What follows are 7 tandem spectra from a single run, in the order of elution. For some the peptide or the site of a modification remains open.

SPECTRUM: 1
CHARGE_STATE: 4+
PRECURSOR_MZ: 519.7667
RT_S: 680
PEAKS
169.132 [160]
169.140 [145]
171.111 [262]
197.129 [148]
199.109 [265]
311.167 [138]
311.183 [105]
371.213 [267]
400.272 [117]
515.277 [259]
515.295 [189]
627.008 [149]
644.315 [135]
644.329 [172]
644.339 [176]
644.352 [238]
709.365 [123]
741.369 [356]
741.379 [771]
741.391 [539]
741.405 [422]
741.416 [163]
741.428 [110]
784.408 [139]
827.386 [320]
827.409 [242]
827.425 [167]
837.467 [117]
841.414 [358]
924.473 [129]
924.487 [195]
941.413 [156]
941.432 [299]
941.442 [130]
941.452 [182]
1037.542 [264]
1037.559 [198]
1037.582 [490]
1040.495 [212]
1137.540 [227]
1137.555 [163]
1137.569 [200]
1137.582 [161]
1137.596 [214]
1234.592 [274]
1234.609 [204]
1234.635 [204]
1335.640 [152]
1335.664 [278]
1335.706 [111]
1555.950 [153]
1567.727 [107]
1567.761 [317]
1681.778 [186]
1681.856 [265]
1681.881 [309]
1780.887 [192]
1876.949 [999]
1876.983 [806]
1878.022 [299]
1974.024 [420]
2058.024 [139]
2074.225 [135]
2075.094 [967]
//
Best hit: TPPVNPSREIEDPEDRKP - very likely, 90%
Modified residues: none; Molecular formula: C88H142N26O32; Precursor mass error: +4.5 ppm; Cleavages seen: 8 of 17; Taxon: Homo sapiens; Order not fixed by the main ion series: T1-P2, P6-D12, R16-P18
Fragment assignments:
m/z 400.272: y3
m/z 515.295: y4
m/z 644.339: y5
m/z 741.391: y6
m/z 1567.761: y13
m/z 841.414: y14^2
m/z 1780.887: y15
m/z 199.109: b2
m/z 1335.664: b12
m/z 171.111: a2

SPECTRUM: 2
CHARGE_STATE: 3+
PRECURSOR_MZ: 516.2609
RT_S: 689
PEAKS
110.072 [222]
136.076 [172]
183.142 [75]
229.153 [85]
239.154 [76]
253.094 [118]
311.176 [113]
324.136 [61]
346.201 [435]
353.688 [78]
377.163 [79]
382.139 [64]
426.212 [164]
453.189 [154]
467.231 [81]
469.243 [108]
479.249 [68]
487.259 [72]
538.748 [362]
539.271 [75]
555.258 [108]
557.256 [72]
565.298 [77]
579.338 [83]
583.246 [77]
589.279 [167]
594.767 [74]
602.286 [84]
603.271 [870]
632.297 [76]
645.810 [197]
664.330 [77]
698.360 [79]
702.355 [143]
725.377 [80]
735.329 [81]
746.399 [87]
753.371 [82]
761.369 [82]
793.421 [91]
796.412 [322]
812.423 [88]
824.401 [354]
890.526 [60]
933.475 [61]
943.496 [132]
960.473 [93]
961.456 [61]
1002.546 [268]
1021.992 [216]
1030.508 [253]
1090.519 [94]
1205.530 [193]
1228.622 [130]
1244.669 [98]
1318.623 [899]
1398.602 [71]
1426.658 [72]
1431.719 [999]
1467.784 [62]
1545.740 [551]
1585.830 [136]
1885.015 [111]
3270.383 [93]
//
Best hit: DRVGHSTAHDEIIP - near certain, 99%
Modified residues: none; Molecular formula: C65H103N21O23; Precursor mass error: +4.7 ppm; Cleavages seen: 8 of 13; Taxon: Homo sapiens; Order not fixed by the main ion series: D1-H5, S6-T7
Fragment assignments:
m/z 229.153: y2
m/z 565.298: b5
m/z 753.371: b7
m/z 824.401: b8
m/z 961.456: b9
m/z 538.748: b10^2
m/z 1205.530: b11
m/z 603.271: b11^2
m/z 1318.623: b12
m/z 1431.719: b13
m/z 594.767: b11-NH3^2
m/z 725.377: a7
m/z 796.412: a8
m/z 933.475: a9
m/z 253.094: internal-HD
m/z 324.136: internal-AHD
m/z 382.139: internal-HDE
m/z 110.072: Imm-H

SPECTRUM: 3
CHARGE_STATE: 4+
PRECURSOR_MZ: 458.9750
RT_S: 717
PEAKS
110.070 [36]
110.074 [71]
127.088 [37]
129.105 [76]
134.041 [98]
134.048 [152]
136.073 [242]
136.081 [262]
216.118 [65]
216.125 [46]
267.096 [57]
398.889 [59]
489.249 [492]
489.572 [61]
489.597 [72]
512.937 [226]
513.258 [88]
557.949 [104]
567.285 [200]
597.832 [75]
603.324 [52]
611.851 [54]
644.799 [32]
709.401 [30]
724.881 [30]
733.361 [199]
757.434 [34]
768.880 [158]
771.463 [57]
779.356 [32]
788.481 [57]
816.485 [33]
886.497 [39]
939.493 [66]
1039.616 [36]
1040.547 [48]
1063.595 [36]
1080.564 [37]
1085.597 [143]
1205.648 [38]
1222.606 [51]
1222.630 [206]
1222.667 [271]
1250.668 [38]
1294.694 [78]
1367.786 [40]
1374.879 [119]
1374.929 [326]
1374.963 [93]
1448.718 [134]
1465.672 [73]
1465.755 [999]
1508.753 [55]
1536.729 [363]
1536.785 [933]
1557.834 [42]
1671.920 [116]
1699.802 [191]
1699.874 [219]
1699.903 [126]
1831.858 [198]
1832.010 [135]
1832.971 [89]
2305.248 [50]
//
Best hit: GPDGRLLRGHDQYAYD - likely, 75%; something else - long shot, 25%
Fragment assignments:
m/z 134.048: y1
m/z 709.401: b7
m/z 1465.755: b13
m/z 733.361: b13^2
m/z 489.249: b13^3
m/z 1536.785: b14
m/z 768.880: b14^2
m/z 512.937: b14^3
m/z 1699.802: b15
m/z 567.285: b15^3
m/z 1448.718: b13-NH3
m/z 724.881: b13-NH3^2
m/z 127.088: a2
m/z 110.070: Imm-H
m/z 136.073: Imm-Y

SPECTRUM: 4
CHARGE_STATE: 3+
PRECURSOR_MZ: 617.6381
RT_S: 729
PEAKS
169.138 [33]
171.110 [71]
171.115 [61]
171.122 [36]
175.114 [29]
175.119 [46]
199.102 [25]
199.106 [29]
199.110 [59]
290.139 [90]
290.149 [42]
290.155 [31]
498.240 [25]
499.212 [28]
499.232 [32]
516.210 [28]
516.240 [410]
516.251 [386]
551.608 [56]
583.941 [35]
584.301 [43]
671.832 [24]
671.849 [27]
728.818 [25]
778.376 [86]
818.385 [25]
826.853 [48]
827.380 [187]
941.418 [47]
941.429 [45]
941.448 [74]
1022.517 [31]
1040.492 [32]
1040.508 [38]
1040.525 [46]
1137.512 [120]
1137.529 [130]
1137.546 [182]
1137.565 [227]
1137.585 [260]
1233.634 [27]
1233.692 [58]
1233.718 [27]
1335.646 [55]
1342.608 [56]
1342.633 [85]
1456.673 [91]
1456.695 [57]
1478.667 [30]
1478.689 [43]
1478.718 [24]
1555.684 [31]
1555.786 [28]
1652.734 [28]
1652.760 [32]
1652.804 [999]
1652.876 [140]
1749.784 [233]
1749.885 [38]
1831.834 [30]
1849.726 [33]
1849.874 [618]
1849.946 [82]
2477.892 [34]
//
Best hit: TPPVNPSREIEDPEDR - near certain, 99%
Modified residues: none; Molecular formula: C77H123N23O30; Precursor mass error: +6.4 ppm; Cleavages seen: 8 of 15; Taxon: Homo sapiens; Order not fixed by the main ion series: P6-D12, P13-E14
Fragment assignments:
m/z 175.119: y1
m/z 290.149: y2
m/z 516.240: y4
m/z 1342.633: y11
m/z 671.832: y11^2
m/z 1456.673: y12
m/z 728.818: y12^2
m/z 1555.684: y13
m/z 778.376: y13^2
m/z 1652.804: y14
m/z 551.608: y14^3
m/z 1749.885: y15
m/z 199.106: b2
m/z 1335.646: b12
m/z 498.240: y4-H2O
m/z 499.212: y4-NH3
m/z 818.385: y14-NH3^2
m/z 171.115: a2

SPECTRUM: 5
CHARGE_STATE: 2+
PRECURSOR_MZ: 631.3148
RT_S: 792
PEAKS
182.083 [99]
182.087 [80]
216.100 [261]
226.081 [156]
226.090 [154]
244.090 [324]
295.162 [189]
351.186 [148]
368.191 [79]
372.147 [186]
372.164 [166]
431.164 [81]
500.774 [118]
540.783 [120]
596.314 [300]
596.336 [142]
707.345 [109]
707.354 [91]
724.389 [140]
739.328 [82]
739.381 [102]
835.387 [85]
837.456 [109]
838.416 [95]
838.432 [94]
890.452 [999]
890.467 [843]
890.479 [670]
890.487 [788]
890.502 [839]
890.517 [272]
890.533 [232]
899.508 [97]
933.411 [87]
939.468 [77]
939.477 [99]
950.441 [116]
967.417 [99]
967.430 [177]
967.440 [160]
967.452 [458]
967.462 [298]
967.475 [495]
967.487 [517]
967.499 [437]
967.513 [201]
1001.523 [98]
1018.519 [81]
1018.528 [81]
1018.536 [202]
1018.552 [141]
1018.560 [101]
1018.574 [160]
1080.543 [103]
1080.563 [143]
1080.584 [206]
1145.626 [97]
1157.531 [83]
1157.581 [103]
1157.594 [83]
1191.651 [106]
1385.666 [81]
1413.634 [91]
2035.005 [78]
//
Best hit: NEQPNRVEIY - very likely, 95%
Modified residues: none; Molecular formula: C54H84N16O19; Precursor mass error: +4.1 ppm; Cleavages seen: 6 of 9; Order not fixed by the main ion series: N1-E2, P4-R6
Fragment assignments:
m/z 182.083: y1
m/z 295.162: y2
m/z 890.479: y7
m/z 1018.528: y8
m/z 244.090: b2
m/z 372.147: b3
m/z 739.328: b6
m/z 838.416: b7
m/z 967.462: b8
m/z 1080.543: b9
m/z 540.783: b9^2
m/z 1001.523: y8-NH3
m/z 500.774: y8-H2O^2
m/z 226.081: b2-H2O
m/z 950.441: b8-NH3
m/z 216.100: a2
m/z 939.468: a8
m/z 596.314: internal-PNRVE

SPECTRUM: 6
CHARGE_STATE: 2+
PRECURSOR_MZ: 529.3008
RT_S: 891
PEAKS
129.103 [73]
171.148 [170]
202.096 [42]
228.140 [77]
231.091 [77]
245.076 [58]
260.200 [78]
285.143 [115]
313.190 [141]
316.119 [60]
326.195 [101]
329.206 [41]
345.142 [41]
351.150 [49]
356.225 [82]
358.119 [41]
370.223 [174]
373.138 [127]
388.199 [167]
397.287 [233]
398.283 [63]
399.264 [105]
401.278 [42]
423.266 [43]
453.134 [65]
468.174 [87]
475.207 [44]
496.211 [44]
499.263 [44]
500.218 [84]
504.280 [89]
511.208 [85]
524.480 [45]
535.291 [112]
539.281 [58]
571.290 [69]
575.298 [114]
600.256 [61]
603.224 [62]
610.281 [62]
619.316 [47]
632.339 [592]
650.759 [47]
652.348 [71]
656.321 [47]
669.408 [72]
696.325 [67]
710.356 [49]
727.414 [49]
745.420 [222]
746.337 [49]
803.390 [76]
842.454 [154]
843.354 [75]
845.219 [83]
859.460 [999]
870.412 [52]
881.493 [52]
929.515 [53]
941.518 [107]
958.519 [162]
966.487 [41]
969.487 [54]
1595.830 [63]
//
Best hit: VVNIGAEDLK - near certain, 99%
Modified residues: none; Molecular formula: C46H80N12O16; Precursor mass error: +5.2 ppm; Cleavages seen: 7 of 9; Taxon: Homo sapiens; Order not fixed by the main ion series: E7-D8, L9-K10
Fragment assignments:
m/z 260.200: y2
m/z 504.280: y4
m/z 575.298: y5
m/z 632.339: y6
m/z 745.420: y7
m/z 859.460: y8
m/z 958.519: y9
m/z 313.190: b3
m/z 129.103: y1-H2O
m/z 727.414: y7-H2O
m/z 842.454: y8-NH3
m/z 941.518: y9-NH3
m/z 171.148: a2
m/z 228.140: internal-NI
m/z 245.076: internal-ED
m/z 316.119: internal-AED
m/z 373.138: internal-GAED

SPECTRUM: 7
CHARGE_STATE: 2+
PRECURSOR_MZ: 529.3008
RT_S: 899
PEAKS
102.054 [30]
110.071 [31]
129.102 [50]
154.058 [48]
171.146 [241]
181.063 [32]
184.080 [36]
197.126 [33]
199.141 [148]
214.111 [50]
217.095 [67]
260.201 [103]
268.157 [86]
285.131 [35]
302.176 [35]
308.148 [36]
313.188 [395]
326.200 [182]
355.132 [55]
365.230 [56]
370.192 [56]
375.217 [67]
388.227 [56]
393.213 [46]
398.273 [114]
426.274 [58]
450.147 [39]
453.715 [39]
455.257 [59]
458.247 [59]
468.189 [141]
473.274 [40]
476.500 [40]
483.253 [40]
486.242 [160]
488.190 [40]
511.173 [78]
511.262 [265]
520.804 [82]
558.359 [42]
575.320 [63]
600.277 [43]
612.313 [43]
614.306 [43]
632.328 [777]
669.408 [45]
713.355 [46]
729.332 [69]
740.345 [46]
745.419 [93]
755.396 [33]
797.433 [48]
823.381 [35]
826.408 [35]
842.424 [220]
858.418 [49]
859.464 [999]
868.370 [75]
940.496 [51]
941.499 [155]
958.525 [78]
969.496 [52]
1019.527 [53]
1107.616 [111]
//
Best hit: VVNIGAEDLK - near certain, 98%
Modified residues: none; Molecular formula: C46H80N12O16; Precursor mass error: +5.2 ppm; Cleavages seen: 7 of 9; Taxon: Homo sapiens; Order not fixed by the main ion series: A6-E7, L9-K10
Fragment assignments:
m/z 260.201: y2
m/z 375.217: y3
m/z 575.320: y5
m/z 632.328: y6
m/z 745.419: y7
m/z 859.464: y8
m/z 958.525: y9
m/z 199.141: b2
m/z 313.188: b3
m/z 426.274: b4
m/z 129.102: y1-H2O
m/z 486.242: y4-H2O
m/z 614.306: y6-H2O
m/z 308.148: y6-NH3^2
m/z 842.424: y8-NH3
m/z 940.496: y9-H2O
m/z 941.499: y9-NH3
m/z 171.146: a2
m/z 398.273: a4
m/z 520.804: precursor-NH3^2
m/z 102.054: Imm-E

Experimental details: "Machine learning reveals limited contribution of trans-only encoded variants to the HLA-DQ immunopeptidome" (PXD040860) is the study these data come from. Organism: Homo sapiens. HLA-DQ affinity purification with SPVL3 antibody from cell pellets, acid elution, offline C18 RP-HPLC fractionation at pH 2 (2-min fractions), with iRT peptides added; nanoLC C18 gradient, TripleTOF 5600, positive mode IDA with CID. Recorded for this sample: run type: fraction series; strain: IHW09063; material: HLA-homozygous B lymphoblastoid cells; medium: RPMI with 15% fetal bovine serum and sodium pyruvate; extract: HLA-DQ-bound peptides (SPVL3 antibody affinity eluate); fraction: RP-HPLC fraction 18. These peptides were analyzed without prior protease digestion. Run on TripleTOF 5600.